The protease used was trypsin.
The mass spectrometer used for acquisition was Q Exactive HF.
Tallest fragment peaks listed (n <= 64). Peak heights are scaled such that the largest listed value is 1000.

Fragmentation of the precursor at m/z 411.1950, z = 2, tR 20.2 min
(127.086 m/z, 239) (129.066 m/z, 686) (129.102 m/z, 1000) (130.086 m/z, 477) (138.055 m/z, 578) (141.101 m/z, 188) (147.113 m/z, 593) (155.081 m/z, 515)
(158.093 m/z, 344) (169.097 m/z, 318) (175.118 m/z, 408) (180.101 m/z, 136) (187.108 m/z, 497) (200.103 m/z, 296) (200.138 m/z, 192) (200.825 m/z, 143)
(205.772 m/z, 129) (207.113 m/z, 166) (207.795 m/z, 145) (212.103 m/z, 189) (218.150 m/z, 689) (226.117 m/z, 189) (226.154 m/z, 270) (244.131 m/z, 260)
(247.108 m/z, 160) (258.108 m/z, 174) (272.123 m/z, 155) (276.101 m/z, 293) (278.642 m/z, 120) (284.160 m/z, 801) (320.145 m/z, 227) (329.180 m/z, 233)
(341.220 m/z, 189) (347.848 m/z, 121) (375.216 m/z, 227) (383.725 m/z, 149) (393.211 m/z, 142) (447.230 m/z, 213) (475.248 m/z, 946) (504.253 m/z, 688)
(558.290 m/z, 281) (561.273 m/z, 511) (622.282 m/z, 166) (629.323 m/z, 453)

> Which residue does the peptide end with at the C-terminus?
Lysine, symbol K.

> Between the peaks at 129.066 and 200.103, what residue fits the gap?
Peak-to-peak difference 71.037; matches alanine (A), residue mass 71.037.

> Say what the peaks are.
129.066: b2 | 129.102: y1-H2O | 130.086: y1-NH3 | 147.113: y1 | 200.103: b3 | 200.138: y2-H2O | 218.150: y2 | 258.108: GAE internal | 272.123: AEA internal | 276.101: AM(ox)G internal | 329.180: y3-H2O | 475.248: y5 | 558.290: y6-CH4SO | 622.282: y6 | 629.323: y7-CH4SO

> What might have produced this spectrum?
GAAM(ox)GAEAK
Confidence: 98%

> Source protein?
Probable beta-glucosidase L (bglL, Q4WGT3, Aspergillus fumigatus), residues 110 to 118 (not unique: other genes encoding it, 7).

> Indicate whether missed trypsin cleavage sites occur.
No.

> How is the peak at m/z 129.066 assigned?
m/z 129.066 = b2; the first 2 residues (GA), charge 1+.